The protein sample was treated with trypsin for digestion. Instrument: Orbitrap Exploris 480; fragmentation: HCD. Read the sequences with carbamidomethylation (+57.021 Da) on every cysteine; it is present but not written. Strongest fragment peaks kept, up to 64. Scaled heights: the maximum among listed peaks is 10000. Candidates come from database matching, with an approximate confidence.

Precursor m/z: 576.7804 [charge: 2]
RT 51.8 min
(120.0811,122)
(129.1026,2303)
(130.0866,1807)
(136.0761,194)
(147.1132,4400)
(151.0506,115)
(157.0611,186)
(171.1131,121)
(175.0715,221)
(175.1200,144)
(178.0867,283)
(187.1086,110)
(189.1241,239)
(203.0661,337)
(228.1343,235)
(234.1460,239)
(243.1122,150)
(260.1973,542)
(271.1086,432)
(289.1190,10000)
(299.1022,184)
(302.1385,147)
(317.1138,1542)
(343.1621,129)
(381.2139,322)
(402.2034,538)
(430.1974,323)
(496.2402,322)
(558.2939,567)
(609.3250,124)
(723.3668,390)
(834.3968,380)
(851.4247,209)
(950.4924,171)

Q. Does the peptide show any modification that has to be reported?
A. No, none.

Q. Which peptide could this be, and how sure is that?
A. SDVQNIDFSK
Confidence: 99%

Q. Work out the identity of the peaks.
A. y1 = 147.1132 | y2 = 234.1460 | y3 = 381.2139 | y4 = 496.2402 | y5 = 609.3250 | y6 = 723.3668 | y7 = 851.4247 | y8 = 950.4924 | b2 = 203.0661 | b3 = 302.1385 | b4 = 430.1974 | y1-H2O = 129.1026 | y1-NH3 = 130.0866 | y7-NH3 = 834.3968 | a2 = 175.0715 | int. DVQ = 343.1621 | imm F = 120.0811